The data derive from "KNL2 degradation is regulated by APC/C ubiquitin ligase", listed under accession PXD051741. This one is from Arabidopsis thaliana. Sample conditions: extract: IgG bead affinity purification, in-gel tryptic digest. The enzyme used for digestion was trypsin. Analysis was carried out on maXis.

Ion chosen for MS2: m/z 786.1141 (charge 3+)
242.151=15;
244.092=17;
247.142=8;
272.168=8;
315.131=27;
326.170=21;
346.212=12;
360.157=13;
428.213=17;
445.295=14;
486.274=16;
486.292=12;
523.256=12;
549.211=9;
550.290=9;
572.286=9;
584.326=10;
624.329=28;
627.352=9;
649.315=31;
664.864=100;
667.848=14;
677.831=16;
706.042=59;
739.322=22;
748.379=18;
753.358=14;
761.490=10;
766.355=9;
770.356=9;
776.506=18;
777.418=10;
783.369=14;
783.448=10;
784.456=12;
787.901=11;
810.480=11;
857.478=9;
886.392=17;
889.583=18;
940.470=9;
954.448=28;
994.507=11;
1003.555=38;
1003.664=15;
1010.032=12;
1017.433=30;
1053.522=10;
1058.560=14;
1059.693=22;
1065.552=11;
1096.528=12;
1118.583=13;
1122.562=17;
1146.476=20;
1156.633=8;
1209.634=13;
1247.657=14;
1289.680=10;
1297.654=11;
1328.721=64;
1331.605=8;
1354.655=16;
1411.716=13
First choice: KPPQLLVLLGPFVDSEHPEIK
Conf.: high
Alternatives: none
Modified residues: none
Backbone bonds with an ion: 7 of 20
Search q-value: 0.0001
Precursor neutral mass: 2355.320 Da
Peak annotations:
m/z 486.292: y4
m/z 954.448: y8
m/z 1053.522: y9
m/z 1297.654: y11
m/z 649.315: y11²⁺
m/z 1354.655: y12
m/z 677.831: y12²⁺
m/z 776.506: b7
m/z 889.583: b8
m/z 445.295: b8²⁺
m/z 1059.693: b10